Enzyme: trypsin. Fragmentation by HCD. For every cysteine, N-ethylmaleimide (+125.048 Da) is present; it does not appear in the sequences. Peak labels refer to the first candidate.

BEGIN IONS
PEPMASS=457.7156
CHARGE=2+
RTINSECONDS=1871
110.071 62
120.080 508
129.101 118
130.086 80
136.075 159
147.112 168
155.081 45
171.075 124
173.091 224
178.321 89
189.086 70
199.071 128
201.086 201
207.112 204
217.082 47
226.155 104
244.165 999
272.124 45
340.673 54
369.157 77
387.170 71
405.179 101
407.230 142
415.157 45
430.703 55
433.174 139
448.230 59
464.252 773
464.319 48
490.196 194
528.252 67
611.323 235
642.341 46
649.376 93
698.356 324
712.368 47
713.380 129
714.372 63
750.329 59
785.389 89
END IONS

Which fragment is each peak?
{"imm(F)": 120.080, "y1-H2O": 129.101, "y1-NH3": 130.086, "imm(Y)": 136.075, "y1": 147.112, "a2": 189.086, "b2-H2O": 199.071, "b2": 217.082, "y2-H2O": 226.155, "y2": 244.165, "y6-H2O 2+": 340.673, "y3": 407.230, "b4-H2O": 433.174, "y4": 464.252, "b5-H2O": 490.196, "y5": 611.323, "y6": 698.356, "y7": 785.389}

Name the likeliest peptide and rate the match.
* ESSFGYPK, almost certain, 99%